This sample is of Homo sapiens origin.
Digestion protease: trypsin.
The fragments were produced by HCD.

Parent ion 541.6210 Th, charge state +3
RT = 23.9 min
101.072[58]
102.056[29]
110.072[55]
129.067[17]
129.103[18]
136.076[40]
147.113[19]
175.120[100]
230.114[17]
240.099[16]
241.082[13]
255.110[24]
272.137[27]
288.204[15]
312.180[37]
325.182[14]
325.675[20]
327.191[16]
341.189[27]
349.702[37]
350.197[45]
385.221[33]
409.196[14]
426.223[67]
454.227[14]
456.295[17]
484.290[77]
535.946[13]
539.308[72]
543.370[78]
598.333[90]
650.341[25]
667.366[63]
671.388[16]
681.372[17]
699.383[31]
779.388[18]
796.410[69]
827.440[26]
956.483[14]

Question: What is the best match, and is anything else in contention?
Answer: DRIVNTQEQLNHR
Reliability: 99%

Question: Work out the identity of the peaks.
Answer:
imm. Q: 101.072
imm. E: 102.056
imm. H: 110.072
y1: 175.120
internal TQ: 230.114
b2-NH3: 255.110
b2: 272.137
y2: 312.180
y5-NH3^2: 325.675
b6-H2O^2: 341.189
b6^2: 350.197
b3: 385.221
y3-NH3: 409.196
y3: 426.223
y7-NH3^2: 454.227
a4: 456.295
b4: 484.290
p-NH3^3: 535.946
y4: 539.308
b5: 598.333
y5-NH3: 650.341
y5: 667.366
a6: 671.388
b6-H2O: 681.372
b6: 699.383
y6-NH3: 779.388
y6: 796.410
b7: 827.440
b8: 956.483

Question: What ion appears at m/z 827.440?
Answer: Peak m/z 827.440 -> b7: the first 7 residues (DRIVNTQ), charge 1+.

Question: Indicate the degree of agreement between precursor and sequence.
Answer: The deviation from the calculated m/z of 541.6168 is +7.8 ppm.

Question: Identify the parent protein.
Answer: Spectrin beta chain, non-erythrocytic 2 (SPTBN2, O15020), residues 927 to 939.

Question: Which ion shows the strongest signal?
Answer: m/z 175.120 is identified as y1, representing the last residue (R), charge 1+.